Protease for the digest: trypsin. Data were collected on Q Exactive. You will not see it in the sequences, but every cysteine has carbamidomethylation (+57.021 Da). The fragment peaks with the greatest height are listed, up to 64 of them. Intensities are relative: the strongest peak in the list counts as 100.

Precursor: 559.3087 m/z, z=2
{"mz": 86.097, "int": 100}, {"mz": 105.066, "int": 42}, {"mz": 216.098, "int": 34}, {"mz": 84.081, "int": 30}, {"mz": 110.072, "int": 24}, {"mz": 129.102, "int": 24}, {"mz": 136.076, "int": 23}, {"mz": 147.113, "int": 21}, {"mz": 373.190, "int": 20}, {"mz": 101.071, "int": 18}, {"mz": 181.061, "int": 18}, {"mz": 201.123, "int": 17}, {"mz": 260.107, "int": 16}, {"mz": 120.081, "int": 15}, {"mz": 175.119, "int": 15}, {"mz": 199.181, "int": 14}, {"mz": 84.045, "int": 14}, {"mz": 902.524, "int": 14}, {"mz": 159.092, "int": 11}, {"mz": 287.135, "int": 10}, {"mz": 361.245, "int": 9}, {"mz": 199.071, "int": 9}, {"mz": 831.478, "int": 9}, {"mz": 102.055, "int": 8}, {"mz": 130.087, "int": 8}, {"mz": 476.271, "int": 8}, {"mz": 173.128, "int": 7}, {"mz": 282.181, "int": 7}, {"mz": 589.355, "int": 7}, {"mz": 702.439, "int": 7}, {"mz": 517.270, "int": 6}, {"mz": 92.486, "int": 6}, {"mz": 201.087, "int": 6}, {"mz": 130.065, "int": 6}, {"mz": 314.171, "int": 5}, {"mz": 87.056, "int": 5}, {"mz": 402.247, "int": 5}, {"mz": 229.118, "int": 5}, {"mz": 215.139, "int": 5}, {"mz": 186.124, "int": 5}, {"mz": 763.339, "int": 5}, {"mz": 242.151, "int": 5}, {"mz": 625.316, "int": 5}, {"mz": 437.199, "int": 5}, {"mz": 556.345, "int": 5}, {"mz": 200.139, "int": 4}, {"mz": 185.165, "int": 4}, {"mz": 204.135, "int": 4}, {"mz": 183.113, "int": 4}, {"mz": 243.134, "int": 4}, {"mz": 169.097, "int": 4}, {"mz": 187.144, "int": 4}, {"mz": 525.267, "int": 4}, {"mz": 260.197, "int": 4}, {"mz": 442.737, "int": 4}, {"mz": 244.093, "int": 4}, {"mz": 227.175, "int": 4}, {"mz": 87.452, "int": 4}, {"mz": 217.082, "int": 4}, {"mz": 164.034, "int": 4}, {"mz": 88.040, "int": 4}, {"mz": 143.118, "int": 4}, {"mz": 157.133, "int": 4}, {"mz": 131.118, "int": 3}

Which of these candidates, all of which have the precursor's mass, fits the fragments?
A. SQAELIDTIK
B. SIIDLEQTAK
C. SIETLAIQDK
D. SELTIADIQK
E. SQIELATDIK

A; SQAELIDTIK.

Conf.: 0.99
Peak identities: 84.045 = imm E-H2O | 84.081 = imm K-NH3 | 86.097 = imm L/I | 88.040 = imm D | 101.071 = imm Q | 102.055 = imm E | 129.102 = y1-H2O | 130.087 = y1-NH3 | 147.113 = y1 | 199.071 = b2-NH3 | 216.098 = b2 | 260.197 = y2 | 287.135 = b3 | 314.171 = AEL internal | 361.245 = y3 | 476.271 = y4 | 589.355 = y5 | 625.316 = b6-NH3 | 702.439 = y6 | 831.478 = y7 | 902.524 = y8